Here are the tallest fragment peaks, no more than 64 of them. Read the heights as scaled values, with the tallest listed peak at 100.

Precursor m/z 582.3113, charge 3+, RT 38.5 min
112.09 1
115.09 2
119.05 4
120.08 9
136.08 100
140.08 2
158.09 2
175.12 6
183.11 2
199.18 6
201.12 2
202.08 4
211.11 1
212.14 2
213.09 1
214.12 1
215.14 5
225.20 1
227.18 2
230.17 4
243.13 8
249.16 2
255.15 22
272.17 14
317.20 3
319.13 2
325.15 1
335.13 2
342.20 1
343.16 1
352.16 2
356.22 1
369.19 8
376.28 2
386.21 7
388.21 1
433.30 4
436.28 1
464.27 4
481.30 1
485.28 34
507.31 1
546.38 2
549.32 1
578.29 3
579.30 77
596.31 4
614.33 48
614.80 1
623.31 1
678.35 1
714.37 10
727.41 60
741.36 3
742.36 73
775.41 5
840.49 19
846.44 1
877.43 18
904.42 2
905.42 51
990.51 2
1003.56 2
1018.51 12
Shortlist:
1. (tmt)-SFDYYIIEVNPR	0.90
Modifications: a TMT 6/10/11-plex tag on the N-terminus
Molecular formula: C79[13C]4H122N17[15N]O23
Calculated mass: 1743.9035 Da
Matched intensity: 92%
Cleavages seen: 11 of 11
Neutral mass: 1743.912 Da
Cleavage: one end was not made by the enzyme
Residues the ladder does not order: none
Peaks accounted for: [(112.09, "imm(R-NH3)"), (120.08, "imm(F)"), (136.08, "imm(Y)"), (158.09, "y1-NH3"), (175.12, "y1"), (199.18, "int. II-CO"), (214.12, "int. VN"), (215.14, "int. IE-CO"), (227.18, "int. II"), (230.17, "whole tag"), (243.13, "int. IE"), (255.15, "y2-NH3"), (272.17, "y2"), (317.20, "b1"), (325.15, "int. EVN-H2O"), (342.20, "int. IEV"), (343.16, "int. EVN"), (356.22, "int. IIE"), (369.19, "y3-NH3"), (386.21, "y3"), (436.28, "a2"), (464.27, "b2"), (485.28, "y4"), (579.30, "b3"), (596.31, "y5-H2O"), (614.33, "y5"), (714.37, "a4"), (727.41, "y6"), (742.36, "b4"), (840.49, "y7"), (877.43, "a5"), (905.42, "b5"), (990.51, "a6"), (1003.56, "y8"), (1018.51, "b6")]

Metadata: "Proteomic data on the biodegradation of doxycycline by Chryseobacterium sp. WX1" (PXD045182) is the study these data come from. The sample was sourced from Chryseobacterium sp. P567. The sample: strain: WX1; material: cells; time: 24 h; medium: doxycycline degradation medium. Proteins were subjected to digestion with trypsin. Fragment spectra were generated by HCD and measured on Orbitrap Exploris 480.